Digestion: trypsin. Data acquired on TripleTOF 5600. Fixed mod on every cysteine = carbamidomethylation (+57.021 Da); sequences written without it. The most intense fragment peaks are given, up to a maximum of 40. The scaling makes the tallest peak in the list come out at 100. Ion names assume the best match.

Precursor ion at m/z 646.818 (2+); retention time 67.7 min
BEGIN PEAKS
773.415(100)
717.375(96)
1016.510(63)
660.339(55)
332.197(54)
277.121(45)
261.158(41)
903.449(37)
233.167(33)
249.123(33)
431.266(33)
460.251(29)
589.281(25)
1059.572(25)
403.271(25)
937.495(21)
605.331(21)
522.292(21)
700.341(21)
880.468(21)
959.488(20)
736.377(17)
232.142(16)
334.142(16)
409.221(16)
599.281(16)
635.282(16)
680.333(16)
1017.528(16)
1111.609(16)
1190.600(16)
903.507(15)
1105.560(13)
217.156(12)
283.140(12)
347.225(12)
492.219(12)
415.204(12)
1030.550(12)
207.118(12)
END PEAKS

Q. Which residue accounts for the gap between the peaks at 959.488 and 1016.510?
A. They sit 57.022 apart, and that matches glycine (G) (residue mass 57.021).

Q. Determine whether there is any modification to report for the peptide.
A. No.

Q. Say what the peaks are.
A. {"232.14": "y2", "460.25": "y4", "660.34": "y6", "773.42": "y7", "959.49": "y8", "1016.51": "y9", "277.12": "b2", "334.14": "b3", "249.12": "a2"}

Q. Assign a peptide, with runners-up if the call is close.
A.
#1 FEGWLAEVEGR (firm)

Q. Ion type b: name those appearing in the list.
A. b2 and b3.

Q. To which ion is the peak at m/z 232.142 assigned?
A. Ion y2 is the peak at m/z 232.142: the last 2 residues (GR), charge 1+.

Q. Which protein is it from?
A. Formin binding protein 1b (LOC110509593, A0A8C7ND02), residues 496 to 506 (other genes whose proteins hold it: 7).